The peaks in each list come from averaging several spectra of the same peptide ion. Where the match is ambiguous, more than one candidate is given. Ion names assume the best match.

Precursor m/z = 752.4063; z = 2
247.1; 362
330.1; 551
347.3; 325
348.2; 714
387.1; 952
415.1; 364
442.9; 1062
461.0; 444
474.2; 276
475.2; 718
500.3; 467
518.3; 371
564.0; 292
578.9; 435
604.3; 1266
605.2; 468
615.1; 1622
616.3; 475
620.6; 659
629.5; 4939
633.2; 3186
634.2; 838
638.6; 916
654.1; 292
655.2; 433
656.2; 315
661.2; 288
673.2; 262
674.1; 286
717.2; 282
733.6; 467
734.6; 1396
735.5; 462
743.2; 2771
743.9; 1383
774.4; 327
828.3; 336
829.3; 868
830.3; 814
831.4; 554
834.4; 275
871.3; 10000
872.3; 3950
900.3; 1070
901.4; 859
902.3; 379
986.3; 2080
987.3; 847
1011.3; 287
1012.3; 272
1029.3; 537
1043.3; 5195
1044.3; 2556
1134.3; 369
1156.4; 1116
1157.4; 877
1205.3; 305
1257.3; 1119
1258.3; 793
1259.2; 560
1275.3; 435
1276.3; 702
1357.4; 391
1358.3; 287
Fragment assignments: y4 475.2; y5 604.3; y6 717.2; y7 774.4; y8 871.3; y9 986.3; y10 1043.3; y11 1156.4; y12 1257.3; y12²⁺ 629.5; b2 247.1; b4 461.0; b6 633.2; b9 900.3; b10 1029.3; b13 1357.4; b6-H2O 615.1; b10-H2O 1011.3; prec-H2O²⁺ 743.2; b6+i 634.2; y8+i 872.3; y9+i 987.3; y10+i 1044.3; y12+i 1258.3; b13+i 1358.3
Peptide call: FVTLGDPGIEQSLK, very high, 99%
Modified residues: none
Formula: C68H110N16O22
Calculated mass: 1502.7981 Da
Explained intensity: 69%
Bonds covered: 10 of 13
Protein match: Tryptophan synthase alpha chain (trpA, P0A877)
Taxon: Escherichia coli

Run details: This sample is of Escherichia coli origin. Fragment ions were generated by CID. The fragment scans are low resolution (about ±0.5 m/z).